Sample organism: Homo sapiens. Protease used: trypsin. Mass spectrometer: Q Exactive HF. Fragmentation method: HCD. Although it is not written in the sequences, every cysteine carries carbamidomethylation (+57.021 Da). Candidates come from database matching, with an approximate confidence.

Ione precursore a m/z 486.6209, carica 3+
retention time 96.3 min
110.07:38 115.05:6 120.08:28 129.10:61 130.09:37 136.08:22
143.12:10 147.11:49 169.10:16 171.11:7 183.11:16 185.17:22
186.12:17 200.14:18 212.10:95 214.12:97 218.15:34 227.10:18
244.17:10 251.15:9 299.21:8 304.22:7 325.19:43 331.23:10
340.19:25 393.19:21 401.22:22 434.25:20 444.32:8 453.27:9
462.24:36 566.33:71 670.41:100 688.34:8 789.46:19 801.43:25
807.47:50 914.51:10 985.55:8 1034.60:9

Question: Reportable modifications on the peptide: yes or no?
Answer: No, none to report.

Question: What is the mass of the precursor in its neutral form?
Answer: Take the m/z, subtract 1.00728, multiply what remains by 3, and you get 1456.841 Da.

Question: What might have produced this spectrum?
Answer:
* GGVLPNIHPELLAK [0.99]

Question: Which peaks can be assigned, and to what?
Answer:
670.41 → y6
214.12 → b3
212.10 → int. PN
566.33 → y10^2
129.10 → y1-18
807.47 → y7
147.11 → y1
325.19 → int. LPN
110.07 → imm(H)
130.09 → y1-17
462.24 → int. PNIH
218.15 → y2
340.19 → int. PEL
434.25 → b9-18^2
789.46 → y7-18
227.10 → int. PE
200.14 → y2-18
186.12 → a3
331.23 → y3
251.15 → int. IH
1034.60 → y9
453.27 → int. PELL
688.34 → int. PNIHPE
444.32 → y4
115.05 → b2

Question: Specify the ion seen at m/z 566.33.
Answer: The ion at m/z 566.33 is y10^2, corresponding to the last 10 residues (PNIHPELLAK), charge 2+.

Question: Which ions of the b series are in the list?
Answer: b2 and b3.

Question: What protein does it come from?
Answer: Core histone macro-H2A.1 (MACROH2A1, O75367), residues 103 to 116.

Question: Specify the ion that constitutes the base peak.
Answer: The ion y6 gives the peak at m/z 670.41; it corresponds to the last 6 residues (PELLAK), charge 1+.